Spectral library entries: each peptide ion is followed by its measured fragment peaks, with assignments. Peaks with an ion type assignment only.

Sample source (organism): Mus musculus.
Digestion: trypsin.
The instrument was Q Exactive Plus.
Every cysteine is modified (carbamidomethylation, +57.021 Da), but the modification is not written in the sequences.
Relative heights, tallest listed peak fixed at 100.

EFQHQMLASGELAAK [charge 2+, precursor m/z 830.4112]
> mz: 129.102 ab: 100 assignment: y1-H2O
> mz: 130.086 ab: 49 assignment: y1-NH3
> mz: 147.112 ab: 98 assignment: y1
> mz: 218.149 ab: 86 assignment: y2
> mz: 289.185 ab: 31 assignment: y3
> mz: 542.239 ab: 37 assignment: b4
> mz: 746.405 ab: 42 assignment: y8
> mz: 801.328 ab: 30 assignment: b6
> mz: 859.484 ab: 37 assignment: y9
> mz: 990.532 ab: 97 assignment: y10
> mz: 1118.593 ab: 37 assignment: y11
> mz: 1258.563 ab: 34 assignment: b11
Match probability: 0.99

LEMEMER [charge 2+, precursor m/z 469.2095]
> mz: 84.045 ab: 8 assignment: immonium E-H2O
> mz: 86.097 ab: 100 assignment: immonium L/I
> mz: 102.055 ab: 11 assignment: immonium E
> mz: 104.053 ab: 4 assignment: immonium M
> mz: 175.119 ab: 13 assignment: y1
> mz: 215.139 ab: 19 assignment: a2
> mz: 243.134 ab: 11 assignment: b2
> mz: 435.201 ab: 6 assignment: y3
> mz: 564.240 ab: 7 assignment: y4
> mz: 695.282 ab: 23 assignment: y5
> mz: 824.322 ab: 7 assignment: y6
Match probability: 0.99

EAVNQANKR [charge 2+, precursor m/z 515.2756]
> mz: 72.082 ab: 94 assignment: immonium V
> mz: 84.045 ab: 7 assignment: immonium E-H2O
> mz: 84.081 ab: 10 assignment: immonium K-NH3
> mz: 102.056 ab: 8 assignment: a1
> mz: 173.093 ab: 35 assignment: a2
> mz: 175.119 ab: 40 assignment: y1
> mz: 183.077 ab: 27 assignment: b2-H2O
> mz: 201.087 ab: 79 assignment: b2
> mz: 365.704 ab: 11 assignment: y6^2
> mz: 417.257 ab: 9 assignment: y3
> mz: 488.294 ab: 57 assignment: y4
> mz: 506.272 ab: 10 assignment: prec-H2O^2
> mz: 599.330 ab: 10 assignment: y5-NH3
> mz: 616.355 ab: 44 assignment: y5
> mz: 713.371 ab: 32 assignment: y6-NH3
> mz: 730.395 ab: 100 assignment: y6
> mz: 829.463 ab: 30 assignment: y7
Match probability: 0.99

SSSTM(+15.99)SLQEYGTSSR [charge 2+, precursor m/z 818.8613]
> mz: 136.075 ab: 28 assignment: immonium Y
> mz: 175.118 ab: 14 assignment: y1
> mz: 262.149 ab: 15 assignment: y2
> mz: 349.181 ab: 18 assignment: y3
> mz: 507.254 ab: 44 assignment: y5
> mz: 670.311 ab: 83 assignment: y6
> mz: 799.351 ab: 60 assignment: y7
> mz: 927.416 ab: 100 assignment: y8
> mz: 1040.499 ab: 24 assignment: y9
> mz: 1127.533 ab: 81 assignment: y10
> mz: 1210.563 ab: 23 assignment: y11-CH4SO
Match probability: 0.99

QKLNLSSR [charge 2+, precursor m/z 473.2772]
> mz: 84.045 ab: 12 assignment: immonium Q-NH3
> mz: 84.081 ab: 87 assignment: immonium K-NH3
> mz: 86.097 ab: 36 assignment: immonium L/I
> mz: 101.071 ab: 13 assignment: a1
> mz: 101.108 ab: 10 assignment: immonium K
> mz: 112.087 ab: 5 assignment: immonium R-NH3
> mz: 158.093 ab: 6 assignment: y1-NH3
> mz: 175.119 ab: 31 assignment: y1
> mz: 201.123 ab: 2 assignment: int. LS
> mz: 228.134 ab: 7 assignment: int. LN
> mz: 239.150 ab: 53 assignment: b2-H2O
> mz: 240.134 ab: 49 assignment: b2-NH3
> mz: 242.187 ab: 3 assignment: int. KL
> mz: 262.151 ab: 9 assignment: y2
> mz: 332.155 ab: 4 assignment: y3-NH3
> mz: 349.183 ab: 43 assignment: y3
> mz: 352.236 ab: 3 assignment: b3-H2O
> mz: 353.218 ab: 22 assignment: b3-NH3
> mz: 370.246 ab: 10 assignment: b3
> mz: 409.249 ab: 3 assignment: y7^2
> mz: 462.267 ab: 38 assignment: y4
> mz: 464.272 ab: 56 assignment: prec-H2O^2
> mz: 467.262 ab: 7 assignment: b4-NH3
> mz: 559.283 ab: 6 assignment: y5-NH3
> mz: 576.309 ab: 70 assignment: y5
> mz: 672.368 ab: 5 assignment: y6-NH3
> mz: 689.393 ab: 100 assignment: y6
Match probability: 0.90

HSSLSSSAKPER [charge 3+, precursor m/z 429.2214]
> mz: 110.072 ab: 100 assignment: immonium H
> mz: 147.077 ab: 3 assignment: int. SS-CO
> mz: 157.062 ab: 1 assignment: int. SS-H2O
> mz: 173.129 ab: 9 assignment: int. SL-CO
> mz: 175.072 ab: 5 assignment: int. SS
> mz: 175.119 ab: 29 assignment: y1
> mz: 197.104 ab: 4 assignment: a2
> mz: 200.140 ab: 7 assignment: int. AK
> mz: 201.108 ab: 1 assignment: y3^2
> mz: 201.124 ab: 3 assignment: int. SL
> mz: 207.088 ab: 2 assignment: b2-H2O
> mz: 225.099 ab: 20 assignment: b2
> mz: 227.102 ab: 2 assignment: int. PE
> mz: 270.145 ab: 6 assignment: int. SSL-H2O
> mz: 288.156 ab: 3 assignment: int. SSL
> mz: 294.119 ab: 3 assignment: b3-H2O
> mz: 304.162 ab: 2 assignment: y2
> mz: 312.128 ab: 5 assignment: b3
> mz: 344.195 ab: 2 assignment: y6^2
> mz: 383.205 ab: 3 assignment: y3-H2O
> mz: 384.189 ab: 7 assignment: y3-NH3
> mz: 387.709 ab: 2 assignment: y7^2
> mz: 397.220 ab: 1 assignment: a4
> mz: 401.215 ab: 97 assignment: y3
> mz: 407.205 ab: 5 assignment: b4-H2O
> mz: 425.215 ab: 8 assignment: b4
> mz: 431.226 ab: 4 assignment: y8^2
> mz: 487.766 ab: 3 assignment: y9^2
> mz: 494.238 ab: 10 assignment: b5-H2O
> mz: 512.242 ab: 7 assignment: b5
> mz: 529.310 ab: 21 assignment: y4
> mz: 531.289 ab: 3 assignment: y10^2
> mz: 574.802 ab: 6 assignment: y11^2
> mz: 581.269 ab: 9 assignment: b6-H2O
> mz: 599.279 ab: 3 assignment: b6
> mz: 600.349 ab: 16 assignment: y5
> mz: 668.299 ab: 8 assignment: b7-H2O
> mz: 686.310 ab: 4 assignment: b7
> mz: 687.382 ab: 15 assignment: y6
> mz: 729.355 ab: 3 assignment: a8
> mz: 739.337 ab: 8 assignment: b8-H2O
> mz: 756.403 ab: 2 assignment: y7-H2O
> mz: 757.351 ab: 4 assignment: b8
> mz: 774.411 ab: 13 assignment: y7
> mz: 843.430 ab: 2 assignment: y8-H2O
> mz: 861.444 ab: 22 assignment: y8
> mz: 974.520 ab: 3 assignment: y9
Match probability: 0.99